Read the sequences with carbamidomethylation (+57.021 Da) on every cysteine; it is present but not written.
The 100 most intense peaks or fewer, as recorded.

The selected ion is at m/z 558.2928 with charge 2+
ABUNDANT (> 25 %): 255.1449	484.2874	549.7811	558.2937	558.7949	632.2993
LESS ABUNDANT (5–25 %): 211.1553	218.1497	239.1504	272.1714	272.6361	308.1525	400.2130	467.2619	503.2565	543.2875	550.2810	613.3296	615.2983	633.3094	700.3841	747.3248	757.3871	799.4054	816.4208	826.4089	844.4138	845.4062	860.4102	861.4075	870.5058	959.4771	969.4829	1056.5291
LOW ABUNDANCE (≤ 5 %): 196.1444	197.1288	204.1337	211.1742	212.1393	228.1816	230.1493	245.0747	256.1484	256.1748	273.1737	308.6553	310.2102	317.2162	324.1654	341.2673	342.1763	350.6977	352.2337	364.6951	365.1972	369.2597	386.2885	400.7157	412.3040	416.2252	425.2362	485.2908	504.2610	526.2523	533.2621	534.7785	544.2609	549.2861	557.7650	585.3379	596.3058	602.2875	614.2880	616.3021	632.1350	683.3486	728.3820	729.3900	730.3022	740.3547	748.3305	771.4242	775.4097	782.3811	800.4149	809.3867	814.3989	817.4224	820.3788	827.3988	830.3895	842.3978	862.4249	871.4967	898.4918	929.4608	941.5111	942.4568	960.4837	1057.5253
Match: RVLDESGSPR (confidence 0.99)
Mods: none; Error: -1.8 ppm; Bonds covered: 8 of 9; Observed mass: 1114.571 Da; Order not fixed by the main ion series: P9-R10
Peak labels: 228.1816 a2, 239.1504 b2-NH3, 245.0747 internal-DE, 255.1449 y2-NH3, 256.1484 y2-NH3 isotope, 256.1748 b2, 272.1714 y2, 273.1737 y2 isotope, 341.2673 a3, 342.1763 y3-NH3, 352.2337 b3-NH3, 369.2597 b3, 416.2252 y4, 467.2619 b4-NH3, 484.2874 b4, 485.2908 b4 isotope, 503.2565 y5, 504.2610 y5 isotope, 549.2861 parent-H2O++, 549.7811 parent-NH3++, 550.2810 parent-NH3++ isotope, 558.2937 parent++, 558.7949 parent++ isotope, 585.3379 a5, 596.3058 b5-NH3, 613.3296 b5, 614.2880 y6-H2O, 632.2993 y6, 729.3900 a7, 730.3022 y7-NH3, 740.3547 b7-NH3, 747.3248 y7, 748.3305 y7 isotope, 757.3871 b7, 816.4208 a8, 817.4224 a8 isotope, 826.4089 b8-H2O, 842.3978 y8-H2O, 844.4138 b8, 860.4102 y8, 861.4075 y8 isotope, 942.4568 y9-NH3, 959.4771 y9, 960.4837 y9 isotope

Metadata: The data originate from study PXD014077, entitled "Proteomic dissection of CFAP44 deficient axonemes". The analysed material came from Leishmania mexicana MHOM/GT/2001/U1103. Recorded for this sample: strain: MHOM/GT/2001/U1103 Cas9 T7; material: flagellar skeletons (axonemes) of promastigotes; genotype: parental (Cas9 T7); extract: detergent- and salt-insoluble flagellar skeleton fraction. Peptides were produced with trypsin as the protease. These are HCD spectra acquired on Q Exactive.